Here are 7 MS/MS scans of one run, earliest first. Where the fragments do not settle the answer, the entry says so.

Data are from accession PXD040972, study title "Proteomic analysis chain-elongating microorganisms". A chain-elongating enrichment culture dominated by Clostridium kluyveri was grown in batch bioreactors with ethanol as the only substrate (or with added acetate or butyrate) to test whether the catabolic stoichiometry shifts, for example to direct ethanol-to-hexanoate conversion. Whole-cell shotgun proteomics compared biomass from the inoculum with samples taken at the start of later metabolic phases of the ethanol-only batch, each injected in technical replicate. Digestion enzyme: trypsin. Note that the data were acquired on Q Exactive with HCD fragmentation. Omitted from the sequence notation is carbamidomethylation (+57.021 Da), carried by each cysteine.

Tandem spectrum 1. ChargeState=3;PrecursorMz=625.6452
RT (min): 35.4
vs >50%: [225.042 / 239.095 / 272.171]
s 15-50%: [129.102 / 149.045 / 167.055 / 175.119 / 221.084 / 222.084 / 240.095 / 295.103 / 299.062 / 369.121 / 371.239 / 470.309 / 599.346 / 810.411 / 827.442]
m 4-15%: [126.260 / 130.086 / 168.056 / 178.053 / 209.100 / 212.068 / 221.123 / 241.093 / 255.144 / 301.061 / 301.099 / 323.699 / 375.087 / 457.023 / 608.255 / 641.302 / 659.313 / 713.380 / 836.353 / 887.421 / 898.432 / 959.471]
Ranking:
* KNNSGGTVGTMNNEVVPR selected as M+1 - fairly confident
Residues the ladder does not order: K1-T7, V8-M11
Peak assignments:
ion	m/z
y2	272.17
y4	470.31
y3	371.24
y1	175.12
y5	599.35
y7	827.44
y7-NH3	810.41
b7	659.31
b10-H2O	898.43
b7-H2O	641.30
y2-NH3	255.14
y6	713.38

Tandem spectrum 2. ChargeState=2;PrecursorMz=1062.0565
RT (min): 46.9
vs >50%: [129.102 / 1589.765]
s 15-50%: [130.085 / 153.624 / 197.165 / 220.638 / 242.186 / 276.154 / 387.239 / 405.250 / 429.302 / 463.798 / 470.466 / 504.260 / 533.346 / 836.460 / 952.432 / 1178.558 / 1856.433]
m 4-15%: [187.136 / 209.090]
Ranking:
* KYLKPGEKPEATFELDEK selected as M+1 - fairly confident
Residues the ladder does not order: K1-L3, P5-K8, P9-E14, L15-D16, E17-K18
Peak assignments:
ion	m/z
y1-H2O	129.10
y14	1589.77
b3	405.25
b4	533.35
internal LK	242.19
b3-H2O	387.24
y10	1178.56
y2	276.15
y4	504.26
y1-NH3	130.09

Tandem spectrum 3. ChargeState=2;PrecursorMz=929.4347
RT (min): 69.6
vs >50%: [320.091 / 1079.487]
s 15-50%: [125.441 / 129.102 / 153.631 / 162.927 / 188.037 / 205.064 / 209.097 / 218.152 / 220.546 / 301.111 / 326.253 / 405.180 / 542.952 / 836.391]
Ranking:
* GM[Oxidation]DIVFVTTANTDEEAK selected as M+1 - leaning
Peak assignments:
ion	m/z
b3	320.09
y10	1079.49
y1-H2O	129.10
b2	205.06
y2	218.15

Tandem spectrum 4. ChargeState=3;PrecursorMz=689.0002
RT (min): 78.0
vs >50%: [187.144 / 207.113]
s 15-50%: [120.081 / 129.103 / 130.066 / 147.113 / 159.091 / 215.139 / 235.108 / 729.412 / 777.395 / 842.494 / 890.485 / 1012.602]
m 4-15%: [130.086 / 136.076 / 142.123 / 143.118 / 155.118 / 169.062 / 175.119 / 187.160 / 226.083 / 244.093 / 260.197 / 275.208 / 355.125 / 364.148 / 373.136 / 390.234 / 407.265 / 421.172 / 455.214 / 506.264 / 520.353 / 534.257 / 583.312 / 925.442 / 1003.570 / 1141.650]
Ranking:
* TIVMCNHDQQTTDLFLK selected as M+1 - fairly confident
Residues the ladder does not order: T1-I2, V3-D13
Peak assignments:
ion	m/z
a2	187.14
imm. F	120.08
b2	215.14
y1-H2O	129.10
y1	147.11
y1-NH3	130.09
y2	260.20
y15²⁺	925.44
y3	407.27
y3-NH3	390.23
y4	520.35

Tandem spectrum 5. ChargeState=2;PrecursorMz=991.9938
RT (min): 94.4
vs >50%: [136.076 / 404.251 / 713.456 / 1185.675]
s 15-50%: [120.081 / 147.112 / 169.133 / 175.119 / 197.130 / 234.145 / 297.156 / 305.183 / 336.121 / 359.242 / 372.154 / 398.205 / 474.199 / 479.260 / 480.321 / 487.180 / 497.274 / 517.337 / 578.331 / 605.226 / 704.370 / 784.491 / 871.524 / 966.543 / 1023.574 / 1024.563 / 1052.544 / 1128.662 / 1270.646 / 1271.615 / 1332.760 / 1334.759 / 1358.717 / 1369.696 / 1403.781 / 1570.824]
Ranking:
* YDGENAFGGSISAPVIVASK selected as M+1 - leaning
* YDGEN[Deamidated]AFGGSISAPVIVASK - doubtful
The 1 Da shift has two readings: isotope or deamidation.
Peak assignments under the best match:
ion	m/z
y7	713.46
y13	1185.68
y4	404.25
imm. Y	136.08
y3	305.18
imm. F	120.08
y5	517.34
y14	1332.76
y9	871.52
y2	234.15
internal PVIVA	480.32
internal GENA	372.15
y12	1128.66
y1	147.11
internal PV-CO	169.13
y8	784.49
internal PV	197.13
y15	1403.78
b3	336.12

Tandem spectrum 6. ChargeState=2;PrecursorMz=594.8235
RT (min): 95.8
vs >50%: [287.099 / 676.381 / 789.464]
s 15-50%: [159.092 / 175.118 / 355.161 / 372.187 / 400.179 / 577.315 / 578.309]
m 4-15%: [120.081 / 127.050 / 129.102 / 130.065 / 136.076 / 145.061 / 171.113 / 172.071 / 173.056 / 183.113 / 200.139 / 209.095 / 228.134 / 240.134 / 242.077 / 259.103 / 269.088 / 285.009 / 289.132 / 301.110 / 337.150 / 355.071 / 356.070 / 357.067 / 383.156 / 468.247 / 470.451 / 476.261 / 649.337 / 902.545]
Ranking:
* N[Deamidated]GNILVTAVMR - fairly confident
* NGN[Deamidated]ILVTAVMR - doubtful
The peaks do not settle the modification site.
Residues the ladder does not order: N1-G2, A8-M10
Peak assignments under the best match:
ion	m/z
y7	789.46
b3	287.10
y6	676.38
y5	577.32
b4	400.18
y1	175.12
a4	372.19
a3	259.10
b2	173.06
b3-H2O	269.09
internal NI-CO	200.14
y2-NH3	289.13
b4-NH3	383.16
y4	476.26
y8	902.55
internal GN	172.07
internal AV	171.11
internal NI	228.13
a2	145.06

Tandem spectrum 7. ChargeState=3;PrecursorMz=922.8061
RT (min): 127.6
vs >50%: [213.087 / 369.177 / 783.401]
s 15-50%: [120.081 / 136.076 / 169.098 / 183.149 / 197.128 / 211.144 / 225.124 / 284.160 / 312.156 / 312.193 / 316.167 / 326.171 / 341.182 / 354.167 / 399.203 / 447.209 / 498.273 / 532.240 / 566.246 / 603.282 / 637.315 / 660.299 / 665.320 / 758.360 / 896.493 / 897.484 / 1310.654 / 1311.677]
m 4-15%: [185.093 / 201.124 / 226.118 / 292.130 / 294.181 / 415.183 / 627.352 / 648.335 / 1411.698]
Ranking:
* QIEPDVM[Oxidation]PAFPITPSTEIPQYFTK selected as M+1 - tentative
* Q[Deamidated]IEPDVM[Oxidation]PAFPITPSTEIPQYFTK - doubtful
The 1 Da shift has two readings: isotope or deamidation.
Peak assignments under the best match:
ion	m/z
y6	783.40
b5-NH3	566.25
internal PDV	312.16
internal PIT	312.19
y11	1310.65
b6-NH3	665.32
internal PAF	316.17
imm. F	120.08
b2-NH3	225.12
imm. Y	136.08
y7	896.49
b3-NH3	354.17
internal PSTE	415.18
internal PIT-H2O	294.18
internal PAFPIT	627.35
y12	1411.70